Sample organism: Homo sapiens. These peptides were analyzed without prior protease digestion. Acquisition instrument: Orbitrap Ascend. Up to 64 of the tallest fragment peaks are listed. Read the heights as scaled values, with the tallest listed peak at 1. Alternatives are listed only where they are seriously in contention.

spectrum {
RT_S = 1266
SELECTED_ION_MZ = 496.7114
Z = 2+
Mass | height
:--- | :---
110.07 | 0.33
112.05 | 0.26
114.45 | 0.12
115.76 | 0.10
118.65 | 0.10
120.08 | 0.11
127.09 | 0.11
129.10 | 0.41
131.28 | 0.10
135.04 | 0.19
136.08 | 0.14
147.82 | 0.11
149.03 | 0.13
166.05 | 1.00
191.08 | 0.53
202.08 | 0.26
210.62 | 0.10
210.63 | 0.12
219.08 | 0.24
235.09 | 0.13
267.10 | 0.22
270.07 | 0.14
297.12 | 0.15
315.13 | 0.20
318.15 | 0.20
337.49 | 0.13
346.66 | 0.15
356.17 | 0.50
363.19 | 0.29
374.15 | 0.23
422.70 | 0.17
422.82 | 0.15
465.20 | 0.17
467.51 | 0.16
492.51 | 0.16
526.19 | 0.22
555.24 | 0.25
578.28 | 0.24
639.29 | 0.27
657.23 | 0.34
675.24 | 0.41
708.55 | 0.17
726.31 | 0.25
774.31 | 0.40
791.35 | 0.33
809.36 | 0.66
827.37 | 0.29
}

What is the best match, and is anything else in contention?
FAHPADSTM[Oxidation], 0.99

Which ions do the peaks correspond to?
166.05  y1
267.10  y2
774.31  y7
356.17  b3
639.29  b6
726.31  b7
827.37  b8
809.36  b8-18
110.07  Imm-H
120.08  Imm-F

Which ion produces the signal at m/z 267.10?
m/z 267.10, ion y2, the last 2 residues (TM), charge 1+.

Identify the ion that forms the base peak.
Ion: y1. m/z: 166.05. Corresponds to the last residue (M), charge 1+.